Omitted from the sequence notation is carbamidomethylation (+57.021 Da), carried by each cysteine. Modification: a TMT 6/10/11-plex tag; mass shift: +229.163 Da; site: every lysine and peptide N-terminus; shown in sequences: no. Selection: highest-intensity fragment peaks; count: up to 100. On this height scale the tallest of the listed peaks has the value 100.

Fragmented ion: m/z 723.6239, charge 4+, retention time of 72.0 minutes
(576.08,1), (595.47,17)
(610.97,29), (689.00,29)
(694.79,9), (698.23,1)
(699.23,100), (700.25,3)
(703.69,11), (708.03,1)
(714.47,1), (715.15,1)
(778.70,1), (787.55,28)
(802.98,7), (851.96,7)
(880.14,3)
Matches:
1. AADRLPNLAS[Phospho]PSAEGPPRPSPGTAPR - 85%
2. AADRLPNLASPS[Phospho]AEGPPRPSPGTAPR - 5%
Mods: phosphorylation on S10 | Formula: C118[13C]4H201N37[15N]O41P | Calculated mass: 2890.4654 Da | Error: +0.4 ppm | Explained intensity: 76% | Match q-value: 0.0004 | Source protein: Target of Myb1 membrane trafficking protein (Tom1, O88746) | Location: 453-478
Annotated peaks, assuming the first: y12^2+ = 595.47, b10-98^2+ = 610.97, parent-98^4+ = 699.23, y16^2+ or b13^2+ = 787.55, b14-98^2+ = 802.98, b14^2+ = 851.96, b16-98^2+ = 880.14

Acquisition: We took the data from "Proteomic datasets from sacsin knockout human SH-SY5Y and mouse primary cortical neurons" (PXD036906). Sample species: Mus musculus. Peptides were produced with trypsin as the protease. Note that fragmentation was by CID. Low-resolution MS/MS; allow 0.5 m/z on fragment masses.